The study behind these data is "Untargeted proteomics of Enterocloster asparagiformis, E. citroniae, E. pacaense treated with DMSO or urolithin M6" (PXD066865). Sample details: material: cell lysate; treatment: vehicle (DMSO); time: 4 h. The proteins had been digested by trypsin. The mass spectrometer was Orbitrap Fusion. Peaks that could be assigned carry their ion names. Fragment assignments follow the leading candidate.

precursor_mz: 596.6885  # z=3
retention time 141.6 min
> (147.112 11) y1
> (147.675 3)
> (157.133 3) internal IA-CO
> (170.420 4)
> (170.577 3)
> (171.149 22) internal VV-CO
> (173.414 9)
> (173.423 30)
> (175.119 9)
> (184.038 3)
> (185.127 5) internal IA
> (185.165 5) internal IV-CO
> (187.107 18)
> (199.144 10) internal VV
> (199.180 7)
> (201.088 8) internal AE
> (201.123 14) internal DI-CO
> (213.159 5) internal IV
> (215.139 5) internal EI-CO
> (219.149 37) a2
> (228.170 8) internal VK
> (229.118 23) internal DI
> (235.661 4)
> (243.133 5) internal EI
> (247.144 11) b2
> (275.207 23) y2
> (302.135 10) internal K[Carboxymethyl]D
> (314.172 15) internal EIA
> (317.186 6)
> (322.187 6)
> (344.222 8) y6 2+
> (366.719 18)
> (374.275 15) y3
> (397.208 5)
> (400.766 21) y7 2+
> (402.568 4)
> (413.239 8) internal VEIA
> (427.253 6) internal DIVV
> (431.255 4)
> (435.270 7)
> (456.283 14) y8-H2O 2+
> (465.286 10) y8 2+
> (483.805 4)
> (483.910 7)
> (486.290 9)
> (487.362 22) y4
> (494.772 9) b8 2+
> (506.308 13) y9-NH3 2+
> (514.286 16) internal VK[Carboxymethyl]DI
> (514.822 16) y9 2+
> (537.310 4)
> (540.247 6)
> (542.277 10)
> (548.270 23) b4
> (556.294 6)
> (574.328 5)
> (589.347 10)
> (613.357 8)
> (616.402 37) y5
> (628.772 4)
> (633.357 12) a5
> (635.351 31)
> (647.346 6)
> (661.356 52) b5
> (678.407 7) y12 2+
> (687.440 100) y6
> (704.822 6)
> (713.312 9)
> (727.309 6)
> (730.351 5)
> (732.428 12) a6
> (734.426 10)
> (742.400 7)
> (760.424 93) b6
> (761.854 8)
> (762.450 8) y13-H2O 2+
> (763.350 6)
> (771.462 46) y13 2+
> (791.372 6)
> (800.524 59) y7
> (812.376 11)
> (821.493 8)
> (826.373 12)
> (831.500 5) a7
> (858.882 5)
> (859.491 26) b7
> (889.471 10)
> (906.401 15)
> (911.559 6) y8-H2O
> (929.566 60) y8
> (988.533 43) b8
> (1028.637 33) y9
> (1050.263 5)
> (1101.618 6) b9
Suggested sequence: FVK[Carboxymethyl]DIVVEIAELVKK [medium]